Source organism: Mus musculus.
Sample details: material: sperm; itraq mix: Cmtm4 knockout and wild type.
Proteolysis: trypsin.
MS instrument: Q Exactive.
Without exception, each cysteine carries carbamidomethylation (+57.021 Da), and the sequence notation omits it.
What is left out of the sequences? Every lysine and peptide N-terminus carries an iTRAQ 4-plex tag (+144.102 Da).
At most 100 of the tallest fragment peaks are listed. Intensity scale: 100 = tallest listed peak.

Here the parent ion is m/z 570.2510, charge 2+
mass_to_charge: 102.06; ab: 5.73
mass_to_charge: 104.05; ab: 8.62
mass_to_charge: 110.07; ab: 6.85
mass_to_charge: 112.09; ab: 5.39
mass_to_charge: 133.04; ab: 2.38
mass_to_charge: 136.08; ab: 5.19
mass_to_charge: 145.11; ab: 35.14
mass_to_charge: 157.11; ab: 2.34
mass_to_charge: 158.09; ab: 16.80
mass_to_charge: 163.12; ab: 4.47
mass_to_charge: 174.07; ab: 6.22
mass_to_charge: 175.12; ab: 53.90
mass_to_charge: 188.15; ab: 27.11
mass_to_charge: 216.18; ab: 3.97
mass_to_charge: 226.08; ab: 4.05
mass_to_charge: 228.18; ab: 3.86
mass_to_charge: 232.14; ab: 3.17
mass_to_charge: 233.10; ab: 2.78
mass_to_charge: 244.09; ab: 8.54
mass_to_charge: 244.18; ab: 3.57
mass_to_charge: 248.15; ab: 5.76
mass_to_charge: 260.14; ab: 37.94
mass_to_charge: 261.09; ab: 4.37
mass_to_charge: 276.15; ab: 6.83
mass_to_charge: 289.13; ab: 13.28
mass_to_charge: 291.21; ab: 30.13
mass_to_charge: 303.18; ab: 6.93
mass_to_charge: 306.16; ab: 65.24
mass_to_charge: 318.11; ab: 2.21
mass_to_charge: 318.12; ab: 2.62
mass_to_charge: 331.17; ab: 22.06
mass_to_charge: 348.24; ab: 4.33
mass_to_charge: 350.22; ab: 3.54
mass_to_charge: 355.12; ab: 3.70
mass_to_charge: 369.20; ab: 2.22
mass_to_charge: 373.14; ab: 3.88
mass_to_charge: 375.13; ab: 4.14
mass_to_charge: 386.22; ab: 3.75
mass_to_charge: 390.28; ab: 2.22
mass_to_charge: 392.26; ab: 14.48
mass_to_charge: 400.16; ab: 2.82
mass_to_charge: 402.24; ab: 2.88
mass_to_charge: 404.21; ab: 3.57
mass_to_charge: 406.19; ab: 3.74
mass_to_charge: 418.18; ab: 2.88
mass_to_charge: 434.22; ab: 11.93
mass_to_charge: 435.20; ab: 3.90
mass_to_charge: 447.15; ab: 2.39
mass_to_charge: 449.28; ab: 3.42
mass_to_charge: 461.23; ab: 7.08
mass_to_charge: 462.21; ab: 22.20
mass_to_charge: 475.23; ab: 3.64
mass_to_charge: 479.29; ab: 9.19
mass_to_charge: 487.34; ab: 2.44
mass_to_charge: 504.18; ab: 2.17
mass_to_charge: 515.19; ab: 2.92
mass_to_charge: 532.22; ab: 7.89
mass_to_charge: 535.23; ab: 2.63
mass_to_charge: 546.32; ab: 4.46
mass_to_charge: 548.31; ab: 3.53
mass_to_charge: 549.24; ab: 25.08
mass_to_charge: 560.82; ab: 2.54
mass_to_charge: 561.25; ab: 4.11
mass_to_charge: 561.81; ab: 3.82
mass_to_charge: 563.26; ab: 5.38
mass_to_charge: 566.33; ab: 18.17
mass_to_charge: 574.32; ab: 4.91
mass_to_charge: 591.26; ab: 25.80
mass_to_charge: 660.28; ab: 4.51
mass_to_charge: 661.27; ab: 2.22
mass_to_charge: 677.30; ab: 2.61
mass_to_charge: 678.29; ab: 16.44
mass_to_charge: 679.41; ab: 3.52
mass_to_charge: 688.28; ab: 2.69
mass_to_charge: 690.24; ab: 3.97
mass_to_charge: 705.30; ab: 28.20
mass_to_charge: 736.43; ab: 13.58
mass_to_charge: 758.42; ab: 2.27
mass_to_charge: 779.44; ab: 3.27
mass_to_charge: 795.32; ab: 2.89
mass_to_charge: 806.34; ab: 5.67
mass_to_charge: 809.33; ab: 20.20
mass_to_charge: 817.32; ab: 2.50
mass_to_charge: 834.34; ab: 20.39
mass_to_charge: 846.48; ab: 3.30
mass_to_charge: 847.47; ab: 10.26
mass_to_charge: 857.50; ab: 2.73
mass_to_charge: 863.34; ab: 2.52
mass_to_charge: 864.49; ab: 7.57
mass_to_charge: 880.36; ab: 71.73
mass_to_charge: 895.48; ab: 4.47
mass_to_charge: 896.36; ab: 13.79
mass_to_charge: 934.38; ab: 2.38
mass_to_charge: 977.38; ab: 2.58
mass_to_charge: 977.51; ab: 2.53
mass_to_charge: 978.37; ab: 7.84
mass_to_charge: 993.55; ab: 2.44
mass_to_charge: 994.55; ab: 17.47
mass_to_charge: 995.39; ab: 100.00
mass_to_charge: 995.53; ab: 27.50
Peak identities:
y1 +R 175.12
y2 +M 306.16
y3 +E 435.20
y4 +N 549.24
y5 +E 678.29
y6 +M 809.33
y7 +A 880.36
b1 +D 260.14
b2 +A 331.17
b3 +M 462.21
b4 +E 591.26
b5 +N 705.30
b6 +E 834.34
y1-18 157.11
y1-17 158.09
y2-17 289.13
y3-17 418.18
y4-17 532.22
y5-18 660.28
y5-17 661.27
y7-17 863.34
b5-17 688.28
b6-17 817.32
a1 232.14
a2 303.18
a3 434.22
a4 563.26
a5 677.30
a6 806.34
parent-18(2+) 561.25
EN-18 internal 226.08
ME-28 internal 233.10
EN internal 244.09
ME internal 261.09
ENE-18 internal 355.12
ENE internal 373.14
MEN internal 375.13
MENE internal 504.18
imm(E) 102.06
imm(M) 104.05
imm(R-17) 112.09
whole tag 145.11
Hits: {"DAMENEMR": "confident"}
Theoretical neutral mass: 1138.4869 Da | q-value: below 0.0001 | Protein: MICOS complex subunit Mic60 (Immt, Q8CAQ8) | Precursor neutral mass: 1138.487 Da | Residues whose order the peaks leave open: none